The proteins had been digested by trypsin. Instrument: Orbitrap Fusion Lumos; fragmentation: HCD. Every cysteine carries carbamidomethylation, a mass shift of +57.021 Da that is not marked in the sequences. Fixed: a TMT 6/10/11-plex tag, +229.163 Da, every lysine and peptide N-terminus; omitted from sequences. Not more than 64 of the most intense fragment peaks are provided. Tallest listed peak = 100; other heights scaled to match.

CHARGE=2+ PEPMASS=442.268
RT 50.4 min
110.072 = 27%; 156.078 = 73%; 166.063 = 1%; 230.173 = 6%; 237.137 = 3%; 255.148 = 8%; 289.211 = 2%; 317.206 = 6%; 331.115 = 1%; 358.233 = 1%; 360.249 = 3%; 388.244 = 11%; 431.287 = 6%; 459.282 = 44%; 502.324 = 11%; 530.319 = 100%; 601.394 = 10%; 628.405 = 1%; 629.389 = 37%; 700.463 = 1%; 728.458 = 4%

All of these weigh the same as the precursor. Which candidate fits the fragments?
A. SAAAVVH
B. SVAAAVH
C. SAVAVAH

SAAAVVH, listed as A.

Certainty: firm, 99%
What each peak is: 110.072 imm(H), 156.078 y1, 230.173 intact tag, 237.137 y2-H2O, 255.148 y2, 289.211 a1, 317.206 b1, 360.249 a2, 388.244 b2, 431.287 a3, 459.282 b3, 502.324 a4, 530.319 b4, 601.394 a5, 629.389 b5, 700.463 a6, 728.458 b6